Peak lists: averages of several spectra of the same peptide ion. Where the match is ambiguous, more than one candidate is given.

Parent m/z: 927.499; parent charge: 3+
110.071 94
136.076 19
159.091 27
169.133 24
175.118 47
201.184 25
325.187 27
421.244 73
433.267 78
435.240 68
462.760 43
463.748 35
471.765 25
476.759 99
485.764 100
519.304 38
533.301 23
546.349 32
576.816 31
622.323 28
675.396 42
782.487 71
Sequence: [+304.2054]-QIEGHTIC[+57.0215]ALGDAAAWPVQGLIR (90%)
PTMs: an iTRAQ 8-plex tag on the N-terminus and carbamidomethylation on C8; Formula: C116[13C]7H198N35[15N]O35S; Theoretical neutral mass: 2779.4746 Da; Backbone bonds with an ion: 8 of 22; From protein: NADH dehydrogenase [ubiquinone] flavoprotein 1, mitochondrial (At5g08530, Q9FNN5); Location: 441-463; Order not fixed by the main ion series: G4-H5, I7-C8, A9-W16, P17-I22
Peak annotations: 175.118 y1; 782.487 y7; 433.267 b1; 546.349 b2; 675.396 b3; 435.240 b5(2+); 485.764 b6(2+); 622.323 b8(2+); 476.759 b6-H2O(2+); 533.301 b7-H2O(2+); 325.187 int(PVQ); 110.071 imm H; 159.091 imm W

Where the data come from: Sample origin: Arabidopsis thaliana. Ion dissociation was performed by HCD.